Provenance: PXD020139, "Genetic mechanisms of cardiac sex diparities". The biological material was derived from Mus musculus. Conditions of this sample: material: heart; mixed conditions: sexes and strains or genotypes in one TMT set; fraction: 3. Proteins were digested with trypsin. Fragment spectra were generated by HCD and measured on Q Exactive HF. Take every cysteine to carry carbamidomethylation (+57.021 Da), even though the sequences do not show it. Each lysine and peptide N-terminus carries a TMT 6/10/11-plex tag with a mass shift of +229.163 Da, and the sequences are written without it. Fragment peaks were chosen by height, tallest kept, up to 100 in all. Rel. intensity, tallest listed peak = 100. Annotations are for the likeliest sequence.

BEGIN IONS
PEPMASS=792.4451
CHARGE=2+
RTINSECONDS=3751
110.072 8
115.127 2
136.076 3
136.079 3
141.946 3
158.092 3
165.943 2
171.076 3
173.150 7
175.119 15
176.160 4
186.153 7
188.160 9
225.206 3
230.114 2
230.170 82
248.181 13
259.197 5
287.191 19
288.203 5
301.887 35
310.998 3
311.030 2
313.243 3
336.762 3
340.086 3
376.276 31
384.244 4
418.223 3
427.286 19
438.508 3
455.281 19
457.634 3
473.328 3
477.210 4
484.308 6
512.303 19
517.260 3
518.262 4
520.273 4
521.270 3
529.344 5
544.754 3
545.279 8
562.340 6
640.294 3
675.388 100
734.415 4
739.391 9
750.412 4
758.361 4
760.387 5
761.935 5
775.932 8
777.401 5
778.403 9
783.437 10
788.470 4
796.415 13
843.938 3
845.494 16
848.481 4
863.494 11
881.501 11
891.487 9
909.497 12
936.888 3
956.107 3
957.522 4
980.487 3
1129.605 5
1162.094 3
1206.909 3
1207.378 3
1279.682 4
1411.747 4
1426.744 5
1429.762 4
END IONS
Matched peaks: {"376.276": "y1 +K", "562.340": "y3 +GE", "675.388": "y4 +P[+15.9949]", "788.470": "y5 +I", "845.494": "y6 +G", "1129.605": "y9 +GP[+15.9949]N", "287.191": "b1 +G", "384.244": "b2 +P", "455.281": "b3 +A", "512.303": "b4 +G", "739.391": "b6 +P[+15.9949]N", "796.415": "b7 +G", "909.497": "b8 +I", "1279.682": "y11-H2O", "778.403": "b7-H2O", "891.487": "b8-H2O", "259.197": "a1", "427.286": "a3", "484.308": "a4", "881.501": "a8", "783.437": "p-H2O 2+", "171.076": "internal-GP[+15.9949]", "230.170": "tag ion"}
Possible sequences:
1) GPAGP[+15.9949]NGIP[+15.9949]GEK [medium]
Precursor neutral mass: 1582.876 Da